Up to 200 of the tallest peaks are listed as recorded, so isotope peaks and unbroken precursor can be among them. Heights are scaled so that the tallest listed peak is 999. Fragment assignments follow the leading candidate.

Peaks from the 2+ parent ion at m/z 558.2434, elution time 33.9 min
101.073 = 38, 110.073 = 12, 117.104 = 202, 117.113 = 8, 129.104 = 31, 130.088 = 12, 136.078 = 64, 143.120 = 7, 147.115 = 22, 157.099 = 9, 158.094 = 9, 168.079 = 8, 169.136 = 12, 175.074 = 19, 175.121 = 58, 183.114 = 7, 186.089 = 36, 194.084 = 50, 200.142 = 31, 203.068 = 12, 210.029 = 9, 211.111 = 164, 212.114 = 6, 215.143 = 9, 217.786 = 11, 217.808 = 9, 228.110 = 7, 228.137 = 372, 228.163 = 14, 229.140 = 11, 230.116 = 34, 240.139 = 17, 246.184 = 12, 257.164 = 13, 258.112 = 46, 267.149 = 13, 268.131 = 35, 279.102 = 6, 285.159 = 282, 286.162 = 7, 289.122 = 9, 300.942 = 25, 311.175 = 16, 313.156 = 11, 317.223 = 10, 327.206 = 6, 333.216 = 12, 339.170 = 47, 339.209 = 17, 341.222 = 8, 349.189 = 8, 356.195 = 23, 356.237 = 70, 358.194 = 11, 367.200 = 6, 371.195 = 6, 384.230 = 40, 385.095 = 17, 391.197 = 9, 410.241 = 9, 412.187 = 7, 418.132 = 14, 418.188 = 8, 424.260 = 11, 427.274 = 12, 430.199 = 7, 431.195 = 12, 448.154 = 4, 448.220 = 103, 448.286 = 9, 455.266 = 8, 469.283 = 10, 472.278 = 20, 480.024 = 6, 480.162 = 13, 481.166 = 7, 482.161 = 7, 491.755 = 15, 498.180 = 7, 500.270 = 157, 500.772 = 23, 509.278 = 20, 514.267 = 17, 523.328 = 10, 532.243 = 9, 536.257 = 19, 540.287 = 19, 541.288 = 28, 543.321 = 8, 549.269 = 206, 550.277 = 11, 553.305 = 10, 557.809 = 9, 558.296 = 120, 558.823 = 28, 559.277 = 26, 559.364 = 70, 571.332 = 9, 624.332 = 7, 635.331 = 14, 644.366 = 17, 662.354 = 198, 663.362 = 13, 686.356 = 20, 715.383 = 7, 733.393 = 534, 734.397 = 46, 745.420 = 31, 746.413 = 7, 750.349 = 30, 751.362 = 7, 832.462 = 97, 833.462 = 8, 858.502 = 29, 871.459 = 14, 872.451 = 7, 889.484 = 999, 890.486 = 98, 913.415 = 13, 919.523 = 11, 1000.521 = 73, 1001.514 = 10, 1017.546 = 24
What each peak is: imm. Y 136.078, y1-NH3 158.094, a2 175.074, y1 175.121, b2 203.068, y4 536.257, y5 635.331, y6-CH4SO 686.356, y6 750.349, y7 913.415
Putative peptide: DSYDVM(ox)VDR 0.90
Formula: C45H70N12O19S
Theoretical neutral mass: 1114.4601 Da
Bonds covered: 5 of 8
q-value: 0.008
Source protein: Sporulation initiation inhibitor protein Soj (KII88_02685, A0AB35FXS4)
Protein positions: 59-67
Protein's organism: Leuconostoc gelidum
Precursor neutral mass: 1114.472 Da
Order not fixed by the main ion series: D1-S2, M6-D8
Probably co-isolated: VQGVALTGSER, 2+, precursor 558.81. Ions: b2 228.137, b3 285.159, b4 384.230, y3 391.197, y4 448.220, b5 455.266, y5 549.269, y6 662.354, y7 733.393, y8 832.462, y9 889.484, y10 1017.546

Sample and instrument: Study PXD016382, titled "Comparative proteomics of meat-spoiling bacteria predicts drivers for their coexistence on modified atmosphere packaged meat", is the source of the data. The proteins underwent trypsin digestion. MS/MS on Q Exactive HF-X, fragmentation by HCD.